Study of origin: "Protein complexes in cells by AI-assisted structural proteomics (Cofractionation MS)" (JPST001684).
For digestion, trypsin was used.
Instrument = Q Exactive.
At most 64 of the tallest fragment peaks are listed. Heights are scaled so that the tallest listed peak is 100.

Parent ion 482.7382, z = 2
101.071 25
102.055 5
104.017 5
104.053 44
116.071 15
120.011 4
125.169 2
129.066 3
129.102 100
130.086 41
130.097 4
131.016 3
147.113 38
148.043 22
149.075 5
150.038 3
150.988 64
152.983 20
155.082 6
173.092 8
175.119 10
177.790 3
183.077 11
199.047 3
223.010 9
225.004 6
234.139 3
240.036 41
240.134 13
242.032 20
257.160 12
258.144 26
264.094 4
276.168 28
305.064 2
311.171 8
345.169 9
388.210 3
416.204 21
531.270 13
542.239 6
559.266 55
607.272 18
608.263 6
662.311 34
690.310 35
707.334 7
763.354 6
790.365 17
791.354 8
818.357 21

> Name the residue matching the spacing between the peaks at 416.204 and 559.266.
The difference is 143.062, which corresponds to glutamate (E) with methylation, residue mass 143.058.

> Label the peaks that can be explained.
101.071 -> imm(Q); 104.053 -> imm(M); 129.102 -> y(1)-H2O; 130.086 -> y(1)-NH3; 147.113 -> y(1); 257.160 -> y(2)-H2O; 258.144 -> y(2)-NH3; 345.169 -> b(3); 388.210 -> a(4); 416.204 -> b(4); 531.270 -> y(4)-H2O; 542.239 -> b(5)-NH3; 559.266 -> b(5); 662.311 -> a(6); 690.310 -> b(6); 790.365 -> y(7)-H2O; 791.354 -> y(7)-NH3; 818.357 -> b(7)

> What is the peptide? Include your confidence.
RGMAE(+14.02)MQK, 90%

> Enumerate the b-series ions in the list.
b3, b4, b5, b6 and b7.

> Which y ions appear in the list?
y1.